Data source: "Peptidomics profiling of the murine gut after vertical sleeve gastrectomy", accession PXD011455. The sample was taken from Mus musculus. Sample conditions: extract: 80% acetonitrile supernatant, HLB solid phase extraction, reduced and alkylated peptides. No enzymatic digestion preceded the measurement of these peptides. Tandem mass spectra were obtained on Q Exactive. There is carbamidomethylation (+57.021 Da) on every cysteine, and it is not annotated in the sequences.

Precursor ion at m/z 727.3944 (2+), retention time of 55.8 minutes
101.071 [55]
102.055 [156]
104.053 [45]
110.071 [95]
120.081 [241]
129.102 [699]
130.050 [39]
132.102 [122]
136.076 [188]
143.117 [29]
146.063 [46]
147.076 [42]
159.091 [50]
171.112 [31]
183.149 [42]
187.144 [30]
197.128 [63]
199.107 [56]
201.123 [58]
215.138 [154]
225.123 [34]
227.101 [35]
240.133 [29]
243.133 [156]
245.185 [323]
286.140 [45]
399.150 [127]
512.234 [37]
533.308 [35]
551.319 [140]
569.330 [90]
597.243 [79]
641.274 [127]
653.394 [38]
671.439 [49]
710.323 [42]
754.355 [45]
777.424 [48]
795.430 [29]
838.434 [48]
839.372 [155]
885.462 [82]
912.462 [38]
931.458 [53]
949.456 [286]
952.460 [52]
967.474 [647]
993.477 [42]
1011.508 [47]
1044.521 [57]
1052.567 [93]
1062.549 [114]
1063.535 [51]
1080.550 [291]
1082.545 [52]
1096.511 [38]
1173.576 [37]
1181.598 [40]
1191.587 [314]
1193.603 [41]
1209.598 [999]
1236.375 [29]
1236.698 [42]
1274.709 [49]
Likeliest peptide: ELKPTPEGDLEIL (confident)
Molecular formula: C65H108N14O23
Matched intensity: 62%
Backbone bonds with an ion: 7 of 12
From protein: Beta-lactoglobulin (LGB, P02754)
Taxon: Bos taurus
Measured neutral mass: 1452.774 Da
Annotation: b_11 (1209.598), b_9 (967.474), y_2 (245.185), b_11-H2O (1191.587), b_10 (1080.550), b_9-H2O (949.456), a_1 (102.055), b_2 (243.133), a_2 (215.138), b_5-H2O (551.319), internal PEGD (399.150), internal PEGDLE (641.274), y_1 (132.102), b_10-H2O (1062.549), a_10 (1052.567), b_5 (569.330), y_8 (885.462), internal PT (199.107), b_10-NH3 (1063.535), b_7-H2O (777.424), internal GDL (286.140), a_11 (1181.598), internal PEGDL (512.234), internal PE (227.101), b_2-H2O (225.123), internal PT-CO (171.112), b_7 (795.430)